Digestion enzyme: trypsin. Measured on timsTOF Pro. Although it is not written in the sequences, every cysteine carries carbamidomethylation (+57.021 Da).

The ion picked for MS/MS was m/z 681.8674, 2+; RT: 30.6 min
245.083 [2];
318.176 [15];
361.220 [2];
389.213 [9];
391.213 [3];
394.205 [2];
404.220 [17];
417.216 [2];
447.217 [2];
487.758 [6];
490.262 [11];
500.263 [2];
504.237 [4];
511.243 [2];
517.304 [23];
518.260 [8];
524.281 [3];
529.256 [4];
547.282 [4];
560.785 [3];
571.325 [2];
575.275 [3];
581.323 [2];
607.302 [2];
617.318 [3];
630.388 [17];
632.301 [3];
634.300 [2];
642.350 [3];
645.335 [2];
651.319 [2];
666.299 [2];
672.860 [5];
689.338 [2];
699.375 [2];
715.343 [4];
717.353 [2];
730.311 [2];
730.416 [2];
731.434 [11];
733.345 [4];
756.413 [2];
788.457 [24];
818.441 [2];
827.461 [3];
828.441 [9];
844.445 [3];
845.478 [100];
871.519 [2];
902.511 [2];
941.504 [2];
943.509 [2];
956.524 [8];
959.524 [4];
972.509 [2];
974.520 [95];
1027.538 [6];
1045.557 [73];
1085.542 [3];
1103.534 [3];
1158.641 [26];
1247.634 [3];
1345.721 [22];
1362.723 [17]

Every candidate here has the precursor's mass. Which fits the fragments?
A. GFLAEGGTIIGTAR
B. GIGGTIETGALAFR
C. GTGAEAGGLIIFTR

Choice A, GFLAEGGTIIGTAR. Matches (b and y ions) = 17 for A, 0 for B and 0 for C.

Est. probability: 0.99
Annotated peaks:
318.176 b3
361.220 a4
389.213 b4
404.220 y4
487.758 y10^2
490.262 a5
517.304 y5
518.260 b5
547.282 a6
575.275 b6
630.388 y6
632.301 b7
672.860 prec-H2O^2
715.343 b8-H2O
731.434 y7
733.345 b8
788.457 y8
827.461 y9-H2O
828.441 y9-NH3
845.478 y9
941.504 b10-H2O
956.524 y10-H2O
959.524 b10
974.520 y10
1027.538 y11-H2O
1045.557 y11
1158.641 y12
1362.723 prec